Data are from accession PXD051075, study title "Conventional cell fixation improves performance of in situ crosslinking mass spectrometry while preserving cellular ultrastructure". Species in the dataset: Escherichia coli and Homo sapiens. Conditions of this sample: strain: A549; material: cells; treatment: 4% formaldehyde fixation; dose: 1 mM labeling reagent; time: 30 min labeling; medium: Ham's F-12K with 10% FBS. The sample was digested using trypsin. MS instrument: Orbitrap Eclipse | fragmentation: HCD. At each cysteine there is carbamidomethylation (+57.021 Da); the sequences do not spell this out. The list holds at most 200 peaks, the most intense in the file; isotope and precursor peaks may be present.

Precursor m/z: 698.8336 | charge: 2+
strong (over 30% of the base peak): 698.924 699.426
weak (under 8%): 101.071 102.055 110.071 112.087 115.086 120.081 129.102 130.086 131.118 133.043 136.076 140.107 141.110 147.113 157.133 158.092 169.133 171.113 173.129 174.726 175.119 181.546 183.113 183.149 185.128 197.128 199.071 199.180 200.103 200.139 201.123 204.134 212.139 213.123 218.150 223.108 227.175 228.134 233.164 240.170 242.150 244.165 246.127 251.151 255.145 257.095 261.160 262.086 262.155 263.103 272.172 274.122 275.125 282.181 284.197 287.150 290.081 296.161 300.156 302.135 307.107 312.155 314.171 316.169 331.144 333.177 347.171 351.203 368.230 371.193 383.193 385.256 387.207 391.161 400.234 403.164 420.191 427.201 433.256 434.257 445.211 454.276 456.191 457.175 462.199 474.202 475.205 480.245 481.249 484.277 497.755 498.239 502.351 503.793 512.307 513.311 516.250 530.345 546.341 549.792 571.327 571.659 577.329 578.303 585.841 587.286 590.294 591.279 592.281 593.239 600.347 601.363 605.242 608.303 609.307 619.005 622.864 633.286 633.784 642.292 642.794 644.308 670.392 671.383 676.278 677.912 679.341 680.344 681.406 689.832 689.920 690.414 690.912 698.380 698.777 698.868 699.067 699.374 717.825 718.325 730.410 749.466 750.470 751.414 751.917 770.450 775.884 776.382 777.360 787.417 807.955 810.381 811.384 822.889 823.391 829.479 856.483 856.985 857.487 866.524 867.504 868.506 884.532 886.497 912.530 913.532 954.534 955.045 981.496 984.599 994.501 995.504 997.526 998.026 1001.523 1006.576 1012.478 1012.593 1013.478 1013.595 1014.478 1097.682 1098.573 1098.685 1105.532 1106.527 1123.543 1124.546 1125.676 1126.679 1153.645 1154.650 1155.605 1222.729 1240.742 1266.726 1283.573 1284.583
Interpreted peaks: 147.113: y1 +K, 218.150: y2 +A, 333.177: y3 +D, 480.245: y4 +F, 608.303: y5 +Q, 679.341: y6 +A, 810.381: y7 +M, 994.501: y8 +K[+56.0262], 497.755: y8^2, 1123.543: y9 +E, 1283.573: y10 +C, 642.292: y10^2, 274.122: b2 +LC, 403.164: b3 +E, 587.286: b4 +K[+56.0262], 718.325: b5 +M, 129.102: y1-H2O, 130.086: y1-NH3, 200.139: y2-H2O, 201.123: y2-NH3, 590.294: y5-H2O, 591.279: y5-NH3, 1105.532: y9-H2O, 633.286: y10-H2O^2, 246.127: a2, 689.832: precursor-H2O^2, 331.144: internal-MAQ, 347.171: internal-AQF, 387.207: internal-K[+56.0262]MA, 391.161: internal-QFD, 427.201: internal-EK[+56.0262]M-H2O, 445.211: internal-EK[+56.0262]M, 456.191: internal-CEK[+56.0262]-H2O, 462.199: internal-AQFD, 474.202: internal-CEK[+56.0262], 516.250: internal-EK[+56.0262]MA, 605.242: internal-CEK[+56.0262]M, 101.071: immonium Q, 102.055: immonium E, 120.081: immonium F, 133.043: immonium C(cam), 275.125: b2 13C, 475.205: internal-CEK[+56.0262] 13C, 481.249: y4 13C, 592.281: y5-NH3 13C, 609.307: y5 13C, 633.784: y10-H2O^2 13C, 642.794: y10^2 13C, 680.344: y6 13C, 811.384: y7 13C, 995.504: y8 13C, 1106.527: y9-H2O 13C, 1124.546: y9 13C, 1284.583: y10 13C
Putative peptide: LCEK[+56.0262]MAQFDAK, 0.90
PTMs: propionylation on K4; Theoretical neutral mass: 1395.6527 Da; Error: -0.0 ppm; Share of listed intensity explained: 22%; Bond coverage: 10 of 10; Protein: Elongation factor 1-gamma (EEF1G, P26641); Protein positions: 209-219; Species: Homo sapiens; Measured neutral mass: 1395.653 Da; Stretches of unproven order: none